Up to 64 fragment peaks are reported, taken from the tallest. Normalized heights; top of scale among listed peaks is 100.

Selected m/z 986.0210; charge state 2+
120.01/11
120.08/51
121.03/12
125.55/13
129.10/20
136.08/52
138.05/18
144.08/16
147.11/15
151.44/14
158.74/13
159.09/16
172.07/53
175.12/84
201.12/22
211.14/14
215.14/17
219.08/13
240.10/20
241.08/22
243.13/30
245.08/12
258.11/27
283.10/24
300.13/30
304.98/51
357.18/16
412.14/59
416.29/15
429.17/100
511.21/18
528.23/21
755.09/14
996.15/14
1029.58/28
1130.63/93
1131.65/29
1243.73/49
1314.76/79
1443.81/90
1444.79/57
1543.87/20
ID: [+43.0058]-QQEVEAITLELEELKR
Est. probability: 75%
Peak labels: [(144.08, "a1+"), (172.07, "b1+"), (175.12, "y1+"), (215.14, "int IT"), (240.10, "int QE-H2O"), (243.13, "int LE"), (258.11, "int QE"), (283.10, "b2-NH3+"), (300.13, "b2+"), (357.18, "int QEV"), (412.14, "b3-NH3+"), (416.29, "y3+"), (429.17, "b3+"), (511.21, "b4-NH3+"), (528.23, "b4+"), (1029.58, "y8+"), (1130.63, "y9+"), (1243.73, "y10+"), (1314.76, "y11+"), (1443.81, "y12+")]

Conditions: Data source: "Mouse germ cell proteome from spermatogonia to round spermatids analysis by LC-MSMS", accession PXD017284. Sample: Mus musculus. Sample conditions: material: male germ cells; fraction: fraction 1. Digested with trypsin. Spectra from Q Exactive HF, fragmentation method HCD.